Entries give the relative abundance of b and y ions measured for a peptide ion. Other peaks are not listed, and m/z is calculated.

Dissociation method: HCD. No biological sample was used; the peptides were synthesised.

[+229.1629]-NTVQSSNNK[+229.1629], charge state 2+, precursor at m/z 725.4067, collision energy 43
• {344.213, 82} b1
• {376.276, 42} y1
• {445.261, 100} b2
• {490.319, 23} y2
• {544.329, 54} b3
• {604.362, 15} y3
• {672.388, 60} b4
• {691.394, 20} y4
• {759.420, 17} b5
• {778.426, 37} y5
• {846.452, 14} b6
• {906.484, 27} y6
• {1005.553, 10} y7

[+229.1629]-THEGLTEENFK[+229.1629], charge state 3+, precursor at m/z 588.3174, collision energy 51
• {234.642, 46} b2(2+)
• {299.163, 51} b3(2+)
• {327.674, 89} b4(2+)
• {331.218, 64} b1
• {376.276, 60} y1
• {384.216, 2} b5(2+)
• {468.277, 100} b2
• {523.344, 22} y2
• {597.319, 31} b3
• {637.387, 8} y3
• {654.341, 46} b4
• {766.430, 3} y4
• {767.425, 5} b5
• {895.472, 1} y5

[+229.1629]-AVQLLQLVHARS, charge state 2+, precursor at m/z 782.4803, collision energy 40
• {262.151, 9} y2
• {301.207, 100} b1
• {333.188, 12} y3
• {400.276, 48} b2
• {470.247, 22} y4
• {528.334, 79} b3
• {569.315, 14} y5
• {641.418, 60} b4
• {682.399, 6} y6
• {729.959, 7} b11(2+)
• {754.502, 40} b5
• {810.458, 17} y7
• {882.561, 64} b6
• {923.542, 22} y8
• {995.645, 35} b7
• {1036.626, 24} y9
• {1094.714, 19} b8
• {1164.685, 16} y10
• {1263.753, 25} y11

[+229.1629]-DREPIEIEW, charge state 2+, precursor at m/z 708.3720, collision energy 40
• {205.097, 18} y1
• {334.140, 2} y2
• {345.197, 9} b1
• {364.200, 10} b4(2+)
• {420.742, 15} b5(2+)
• {485.264, 100} b6(2+)
• {501.298, 7} b2
• {541.806, 12} b7(2+)
• {606.327, 16} b8(2+)
• {630.341, 5} b3
• {727.394, 1} b4
• {840.478, 4} b5
• {969.520, 19} b6
• {1071.547, 2} y8
• {1082.604, 2} b7
• {1211.647, 2} b8

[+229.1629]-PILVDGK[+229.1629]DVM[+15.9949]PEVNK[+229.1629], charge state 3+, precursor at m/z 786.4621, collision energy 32
• {376.276, 42} y1
• {408.245, 8} y5(2+)
• {440.307, 33} b2
• {490.319, 25} y2
• {553.391, 33} b3
• {589.387, 25} y3
• {591.387, 17} b7(2+)
• {648.900, 100} b8(2+)
• {652.460, 17} b4
• {698.434, 50} b9(2+)
• {767.486, 83} b5
• {771.952, 33} b10(2+)
• {795.950, 42} y10(2+)
• {815.482, 67} y5
• {959.540, 8} y13(2+)
• {1061.586, 8} y7

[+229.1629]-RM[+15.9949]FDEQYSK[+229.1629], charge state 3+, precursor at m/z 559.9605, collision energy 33
• {193.639, 6} b1(2+)
• {267.157, 5} b2(2+)
• {313.689, 4} y3(2+)
• {340.691, 3} b3(2+)
• {376.276, 33} y1
• {386.271, 2} b1
• {398.205, 100} b4(2+)
• {462.726, 30} b5(2+)
• {463.308, 86} y2
• {526.755, 30} b6(2+)
• {608.287, 10} b7(2+)
• {626.371, 56} y3
• {651.803, 4} b8(2+)
• {754.430, 20} y4
• {883.472, 50} y5
• {924.445, 3} b5
• {1052.503, 3} b6
• {1145.568, 4} y7

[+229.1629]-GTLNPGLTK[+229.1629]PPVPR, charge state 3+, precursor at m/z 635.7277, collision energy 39
• {175.119, 17} y1
• {272.172, 21} y2
• {287.192, 10} b1
• {371.240, 2} y3
• {388.239, 30} b2
• {461.805, 8} y6(2+)
• {468.293, 10} y4
• {501.323, 31} b3
• {512.329, 12} y7(2+)
• {565.346, 85} y5
• {568.871, 4} y8(2+)
• {597.382, 4} y9(2+)
• {615.366, 100} b4
• {645.908, 50} y10(2+)
• {670.919, 65} b9(2+)
• {702.930, 9} y11(2+)
• {712.419, 3} b5
• {719.445, 5} b10(2+)
• {769.441, 24} b6
• {809.996, 2} y13(2+)
• {817.506, 11} b12(2+)
• {882.525, 8} b7
• {922.604, 8} y6
• {983.572, 6} b8
• {1023.651, 17} y7
• {1136.735, 10} y8
• {1193.757, 7} y9
• {1290.810, 22} y10
• {1404.852, 3} y11

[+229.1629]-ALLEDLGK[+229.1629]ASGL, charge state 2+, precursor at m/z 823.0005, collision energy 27
• {301.207, 36} b1
• {414.291, 38} b2
• {527.375, 36} b3
• {649.908, 79} b8(2+)
• {656.418, 28} b4
• {685.426, 72} b9(2+)
• {728.942, 72} b10(2+)
• {757.453, 39} b11(2+)
• {761.472, 32} y6
• {771.445, 100} b5
• {874.556, 87} y7
• {884.529, 24} b6
• {989.583, 24} y8
• {1118.625, 24} y9
• {1231.710, 22} y10
• {1344.794, 15} y11

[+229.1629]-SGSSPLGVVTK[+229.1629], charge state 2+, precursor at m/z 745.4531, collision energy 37
• {317.202, 33} b1
• {374.224, 23} b2
• {376.276, 69} y1
• {461.256, 57} b3
• {471.813, 3} y7(2+)
• {477.323, 95} y2
• {515.329, 1} y8(2+)
• {548.288, 100} b4
• {576.392, 78} y3
• {645.341, 4} b5
• {675.460, 19} y4
• {732.482, 63} y5
• {758.425, 38} b6
• {815.446, 70} b7
• {845.566, 12} y6
• {914.514, 69} b8
• {942.619, 77} y7
• {1013.583, 38} b9
• {1029.651, 17} y8
• {1114.631, 14} b10
• {1116.683, 7} y9
• {1173.704, 15} y10

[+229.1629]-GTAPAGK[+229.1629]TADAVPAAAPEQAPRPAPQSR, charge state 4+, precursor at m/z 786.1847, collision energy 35
• {175.119, 14} y1
• {388.239, 14} b2
• {459.276, 21} b3
• {521.326, 14} b7(2+)
• {554.305, 36} y10(2+)
• {571.850, 14} b8(2+)
• {607.369, 7} b9(2+)
• {655.352, 14} y6
• {664.882, 100} b10(2+)
• {667.352, 7} y12(2+)
• {700.401, 57} b11(2+)
• {749.935, 79} b12(2+)
• {822.434, 71} y16(2+)
• {833.980, 7} b14(2+)
• {869.499, 7} b15(2+)
• {871.968, 7} y17(2+)
• {895.154, 7} y25(3+)
• {905.017, 14} b16(2+)
• {907.487, 36} y18(2+)
• {908.506, 29} y8

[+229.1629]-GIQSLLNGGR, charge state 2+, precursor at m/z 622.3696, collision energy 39
• {175.119, 66} y1
• {232.140, 7} y2
• {287.192, 62} b1
• {289.162, 20} y3
• {400.276, 52} b2
• {403.205, 18} y4
• {516.289, 18} y5
• {528.334, 54} b3
• {615.366, 100} b4
• {629.373, 13} y6
• {716.405, 33} y7
• {728.450, 85} b5
• {841.534, 36} b6
• {844.464, 38} y8
• {955.577, 19} b7
• {957.548, 14} y9
• {1012.599, 7} b8

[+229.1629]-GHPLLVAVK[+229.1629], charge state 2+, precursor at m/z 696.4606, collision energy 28
• {287.192, 9} b1
• {376.276, 31} y1
• {423.774, 3} b6(2+)
• {424.251, 100} b2
• {459.292, 3} b7(2+)
• {475.344, 15} y2
• {484.839, 7} y7(2+)
• {546.381, 24} y3
• {553.368, 6} y8(2+)
• {634.387, 11} b4
• {645.450, 19} y4
• {747.471, 18} b5
• {758.534, 12} y5
• {846.540, 16} b6
• {871.618, 5} y6
• {917.577, 10} b7
• {968.671, 87} y7
• {1016.645, 11} b8

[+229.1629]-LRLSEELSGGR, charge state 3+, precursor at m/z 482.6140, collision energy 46
• {175.119, 100} y1
• {232.140, 6} y2
• {250.181, 40} b2(2+)
• {289.162, 32} y3
• {343.254, 56} b1
• {350.239, 8} b4(2+)
• {376.194, 100} y4
• {414.761, 34} b5(2+)
• {479.282, 64} b6(2+)
• {489.278, 76} y5
• {535.824, 10} b7(2+)
• {618.321, 29} y6
• {747.363, 14} y7
• {828.514, 9} b5
• {834.395, 36} y8
• {947.479, 21} y9
• {957.557, 18} b6